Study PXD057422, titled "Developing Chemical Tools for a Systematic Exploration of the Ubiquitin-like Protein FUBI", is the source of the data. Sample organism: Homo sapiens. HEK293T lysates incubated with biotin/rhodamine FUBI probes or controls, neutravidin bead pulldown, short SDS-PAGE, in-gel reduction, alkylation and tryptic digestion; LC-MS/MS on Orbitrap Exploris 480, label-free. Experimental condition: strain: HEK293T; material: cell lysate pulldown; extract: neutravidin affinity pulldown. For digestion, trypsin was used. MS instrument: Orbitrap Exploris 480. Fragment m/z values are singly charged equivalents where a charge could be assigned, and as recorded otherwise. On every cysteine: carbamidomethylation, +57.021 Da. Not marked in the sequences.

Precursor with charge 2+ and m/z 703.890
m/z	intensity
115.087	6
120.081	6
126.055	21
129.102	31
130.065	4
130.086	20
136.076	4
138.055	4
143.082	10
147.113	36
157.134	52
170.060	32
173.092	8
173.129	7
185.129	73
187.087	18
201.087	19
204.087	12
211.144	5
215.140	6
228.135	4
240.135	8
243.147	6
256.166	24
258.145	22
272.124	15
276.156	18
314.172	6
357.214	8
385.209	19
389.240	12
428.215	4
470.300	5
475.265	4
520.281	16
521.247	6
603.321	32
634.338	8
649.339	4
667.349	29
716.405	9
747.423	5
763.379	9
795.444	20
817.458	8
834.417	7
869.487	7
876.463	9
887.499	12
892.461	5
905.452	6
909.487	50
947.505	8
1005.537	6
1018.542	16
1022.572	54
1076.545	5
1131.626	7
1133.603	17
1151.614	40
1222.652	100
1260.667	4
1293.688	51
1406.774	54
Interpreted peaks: [(147.113, "y1+"), (276.156, "y2+"), (389.240, "y3+"), (520.281, "y4+"), (667.349, "y5+"), (795.444, "y6+"), (909.487, "y7+"), (1022.572, "y8+"), (1151.614, "y9+"), (1222.652, "y10+"), (1293.688, "y11+"), (185.129, "b2+"), (256.166, "b3+"), (385.209, "b4+"), (887.499, "b8+"), (1018.542, "b9+"), (1131.626, "b10+"), (1260.667, "b11+"), (129.102, "y1-H2O+"), (130.086, "y1-NH3+"), (258.145, "y2-H2O+"), (649.339, "y5-H2O+"), (892.461, "y7-NH3+"), (1005.537, "y8-NH3+"), (1133.603, "y9-H2O+"), (603.321, "y10-NH3++"), (869.487, "b8-H2O+"), (157.134, "a2+"), (357.214, "a4+"), (1406.774, "p+"), (115.087, "internal AA-CO"), (143.082, "internal AA"), (173.092, "internal AE-CO"), (201.087, "internal AE"), (228.135, "internal LN"), (243.147, "internal NK"), (272.124, "internal AAE"), (314.172, "internal AEL"), (428.215, "internal AELN"), (521.247, "internal FMLE"), (120.081, "immonium F")]
Potential peptides: {"LAAELNKFMLEK": 0.99}
Modified residues: none | Monoisotopic mass: 1405.7639 Da | Backbone bonds with an ion: 11 of 11 | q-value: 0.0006 | Neutral mass: 1405.765 Da